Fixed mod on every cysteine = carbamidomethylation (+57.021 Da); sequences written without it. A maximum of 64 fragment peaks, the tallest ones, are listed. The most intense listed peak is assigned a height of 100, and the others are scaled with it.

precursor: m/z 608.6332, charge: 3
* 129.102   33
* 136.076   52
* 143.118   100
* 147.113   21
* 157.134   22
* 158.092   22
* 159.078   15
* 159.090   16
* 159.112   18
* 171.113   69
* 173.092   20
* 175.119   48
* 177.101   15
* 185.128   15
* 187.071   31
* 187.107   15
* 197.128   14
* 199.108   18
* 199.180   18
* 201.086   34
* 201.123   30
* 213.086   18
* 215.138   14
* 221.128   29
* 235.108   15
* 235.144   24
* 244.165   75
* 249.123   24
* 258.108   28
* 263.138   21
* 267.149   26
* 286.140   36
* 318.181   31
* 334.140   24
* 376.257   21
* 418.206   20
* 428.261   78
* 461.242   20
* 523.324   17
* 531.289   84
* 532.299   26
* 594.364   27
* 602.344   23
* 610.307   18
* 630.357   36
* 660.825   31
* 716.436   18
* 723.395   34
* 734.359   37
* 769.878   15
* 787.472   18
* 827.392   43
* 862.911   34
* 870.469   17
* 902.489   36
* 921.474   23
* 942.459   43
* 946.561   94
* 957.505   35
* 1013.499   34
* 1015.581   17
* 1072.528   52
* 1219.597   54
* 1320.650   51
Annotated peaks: y1 +K 147.11; y3 +TK 376.26; y4 +F 523.32; y5 +A 594.36; y6 +E 723.40; y7 +F 870.47; y8 +S 957.51; y9 +D 1072.53; y10 +F 1219.60; y10 2+ 610.31; y11 +T 1320.65; y11 2+ 660.83; y12 2+ +F 734.36; y13 2+ +A 769.88; y14 2+ +D 827.39; y15 2+ +A 862.91; b2 +VA 171.11; b3 +D 286.14; y1-H2O 129.10; a2 143.12; int ADA 258.11; int DAF 334.14
Candidates, best first:
* VADAFTFDSFEAFTKK (0.99)
Modified residues: none; Elemental formula: C86H122N18O26; Mass error: +0.0 ppm; Backbone bonds with an ion: 14 of 15; Observed mass: 1822.878 Da; Order not fixed by the main ion series: T14-K15

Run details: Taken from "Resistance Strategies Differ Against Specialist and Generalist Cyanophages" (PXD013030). Proteins extracted in 2% SDC with sonication, reduced, alkylated and digested twice with trypsin, desalted on C18 tips; label-free reverse-phase nanoLC (180 min gradient) on a Q Exactive Plus, positive mode, top-10 HCD. Cleavage enzyme: trypsin. Acquired with HCD fragmentation.